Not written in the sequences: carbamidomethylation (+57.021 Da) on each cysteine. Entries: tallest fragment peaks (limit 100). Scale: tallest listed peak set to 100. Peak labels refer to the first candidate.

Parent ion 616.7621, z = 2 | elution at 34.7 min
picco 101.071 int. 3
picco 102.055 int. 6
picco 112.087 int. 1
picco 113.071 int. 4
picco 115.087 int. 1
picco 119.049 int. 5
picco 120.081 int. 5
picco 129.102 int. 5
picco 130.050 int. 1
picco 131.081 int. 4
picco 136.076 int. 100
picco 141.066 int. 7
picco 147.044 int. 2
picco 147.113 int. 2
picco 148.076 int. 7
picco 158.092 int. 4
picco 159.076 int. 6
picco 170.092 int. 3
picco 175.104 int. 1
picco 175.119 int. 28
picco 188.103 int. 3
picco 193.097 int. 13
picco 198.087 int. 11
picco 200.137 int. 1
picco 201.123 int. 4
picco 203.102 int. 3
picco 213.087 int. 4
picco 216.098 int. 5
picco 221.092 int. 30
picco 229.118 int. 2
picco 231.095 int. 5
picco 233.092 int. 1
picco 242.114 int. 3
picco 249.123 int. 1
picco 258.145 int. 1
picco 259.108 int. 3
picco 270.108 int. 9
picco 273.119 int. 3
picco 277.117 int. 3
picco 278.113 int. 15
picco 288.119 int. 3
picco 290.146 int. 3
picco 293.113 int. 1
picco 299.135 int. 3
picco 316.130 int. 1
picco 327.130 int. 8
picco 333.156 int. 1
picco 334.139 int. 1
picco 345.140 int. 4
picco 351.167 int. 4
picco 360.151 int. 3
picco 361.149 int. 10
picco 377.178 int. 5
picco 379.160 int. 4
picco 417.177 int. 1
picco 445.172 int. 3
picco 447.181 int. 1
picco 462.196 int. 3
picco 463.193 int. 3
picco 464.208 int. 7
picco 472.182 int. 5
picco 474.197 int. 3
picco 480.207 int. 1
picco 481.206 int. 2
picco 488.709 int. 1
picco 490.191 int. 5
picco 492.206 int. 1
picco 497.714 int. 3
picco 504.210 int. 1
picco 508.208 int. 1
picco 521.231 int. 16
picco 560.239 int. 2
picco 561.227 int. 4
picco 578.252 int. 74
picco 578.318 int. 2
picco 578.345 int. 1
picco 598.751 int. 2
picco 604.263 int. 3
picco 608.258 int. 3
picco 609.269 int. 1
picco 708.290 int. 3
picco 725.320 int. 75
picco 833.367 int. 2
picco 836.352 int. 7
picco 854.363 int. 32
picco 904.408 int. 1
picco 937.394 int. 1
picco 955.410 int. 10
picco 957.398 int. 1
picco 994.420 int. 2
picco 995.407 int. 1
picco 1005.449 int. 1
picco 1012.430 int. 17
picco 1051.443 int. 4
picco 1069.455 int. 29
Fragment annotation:
102.055,E immonium
112.087,R-NH3 immonium
120.081,F immonium
131.081,int. GT-CO
136.076,Y immonium
141.066,int. GT-H2O
158.092,y1-NH3
159.076,int. GT
175.119,y1
193.097,a2
198.087,int. GGT-H2O
216.098,int. GGT
221.092,b2
249.123,int. EF-CO
259.108,int. EF-H2O
270.108,int. GTE-H2O
273.119,y2-NH3
277.117,int. EF
278.113,b3
288.119,int. GTE
290.146,y2
316.130,int. EFG-H2O
334.139,int. EFG
345.140,int. GGTE
351.167,a4
360.151,y3-NH3
361.149,b4-H2O
377.178,y3
379.160,b4
447.181,y4-NH3
464.208,y4
480.207,a5
490.191,b5-H2O
497.714,y10-H2O 2+
504.210,y5-NH3
508.208,b5
521.231,y5
560.239,y6-H2O
561.227,y6-NH3
578.252,y6
708.290,y7-NH3
725.320,y7
836.352,y8-H2O
854.363,y8
937.394,y9-H2O
955.410,y9
994.420,y10-H2O
995.407,y10-NH3
1012.430,y10
1051.443,y11-H2O
1069.455,y11
Proposed peptide: YGGTEFGGSSDR
Estimated confidence: 99%
Mods: none
Elemental formula: C51H73N15O21
Calculated mass: 1231.5105 Da
Precursor error: -0.7 ppm
Backbone bonds with an ion: 11 of 11
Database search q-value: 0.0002
Protein: Nitrogen regulatory protein P-II (D9Q98_002472, A0A9D4YZB1)
Location: 122-133
Species: Chlorella vulgaris
Observed mass: 1231.510 Da
Order not shown by the fragments: none

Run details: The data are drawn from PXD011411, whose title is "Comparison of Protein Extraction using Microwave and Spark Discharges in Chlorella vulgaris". The analysed material came from Chlorella vulgaris. The enzyme used for digestion was trypsin. Instrument = Q Exactive; fragmentation = HCD.